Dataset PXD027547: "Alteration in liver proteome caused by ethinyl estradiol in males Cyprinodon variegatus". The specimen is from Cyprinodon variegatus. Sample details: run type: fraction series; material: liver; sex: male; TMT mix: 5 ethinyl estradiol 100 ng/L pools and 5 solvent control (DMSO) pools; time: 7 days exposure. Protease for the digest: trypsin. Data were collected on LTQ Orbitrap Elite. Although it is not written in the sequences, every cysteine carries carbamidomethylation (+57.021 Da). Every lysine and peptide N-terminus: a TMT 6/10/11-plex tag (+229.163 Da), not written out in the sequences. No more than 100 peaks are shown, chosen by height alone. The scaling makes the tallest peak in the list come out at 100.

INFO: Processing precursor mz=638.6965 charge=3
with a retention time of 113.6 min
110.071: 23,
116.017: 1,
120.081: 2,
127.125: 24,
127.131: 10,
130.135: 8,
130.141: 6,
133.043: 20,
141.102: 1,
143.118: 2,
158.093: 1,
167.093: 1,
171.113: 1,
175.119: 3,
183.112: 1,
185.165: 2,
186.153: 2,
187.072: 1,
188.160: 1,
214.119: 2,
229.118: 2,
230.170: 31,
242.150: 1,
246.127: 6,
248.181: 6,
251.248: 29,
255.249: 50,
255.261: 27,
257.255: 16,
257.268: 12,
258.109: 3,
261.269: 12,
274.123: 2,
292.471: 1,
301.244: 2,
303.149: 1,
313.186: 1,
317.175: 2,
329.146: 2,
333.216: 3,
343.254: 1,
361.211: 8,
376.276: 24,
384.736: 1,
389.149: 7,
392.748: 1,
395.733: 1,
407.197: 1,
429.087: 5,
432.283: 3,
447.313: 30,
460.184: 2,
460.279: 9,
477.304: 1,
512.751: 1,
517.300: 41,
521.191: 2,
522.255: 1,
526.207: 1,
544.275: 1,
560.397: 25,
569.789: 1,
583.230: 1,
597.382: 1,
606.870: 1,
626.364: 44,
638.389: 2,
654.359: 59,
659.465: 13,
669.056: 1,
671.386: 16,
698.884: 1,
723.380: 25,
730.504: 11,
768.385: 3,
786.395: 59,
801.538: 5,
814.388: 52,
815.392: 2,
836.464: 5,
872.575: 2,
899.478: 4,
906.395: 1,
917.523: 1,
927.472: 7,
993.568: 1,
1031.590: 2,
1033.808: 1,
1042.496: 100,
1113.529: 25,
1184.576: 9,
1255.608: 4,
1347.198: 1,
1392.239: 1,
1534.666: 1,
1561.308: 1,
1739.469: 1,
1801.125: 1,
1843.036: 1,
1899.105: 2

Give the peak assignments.
376.276 -> y1 +K | 447.313 -> y2 +A | 560.397 -> y3 +L | 659.465 -> y4 +V | 730.504 -> y5 +A | 801.538 -> y6 +A | 872.575 -> y7 +A | 361.211 -> b1 +M | 460.279 -> b2 +V | 517.300 -> b3 +G | 654.359 -> b4 +H | 814.388 -> b5 +C | 927.472 -> b6 +L | 1042.496 -> b7 +D | 1113.529 -> b8 +A | 1184.576 -> b9 +A | 1255.608 -> b10 +A | 512.751 -> b7-H2O++ | 333.216 -> a1 | 432.283 -> a2 | 626.364 -> a4 | 786.395 -> a5 | 899.478 -> a6 | 143.118 -> internal AV-CO | 171.113 -> internal AV | 187.072 -> internal DA | 214.119 -> internal AAA | 229.118 -> internal LD | 242.150 -> internal AAV | 246.127 -> internal CL-CO | 258.109 -> internal DAA | 274.123 -> internal CL | 313.186 -> internal AAAV | 329.146 -> internal DAAA | 389.149 -> internal CLD | 460.184 -> internal CLDA | 526.207 -> internal HCLD | 110.071 -> H immonium | 133.043 -> C(cam) immonium | 230.170 -> cleaved tag | 127.125 -> reporter ion | 127.131 -> reporter ion | 130.135 -> reporter ion | 130.141 -> reporter ion | 815.392 -> b5 iso1

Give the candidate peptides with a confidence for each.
{"MVGHCLDAAAVLAK": 0.99}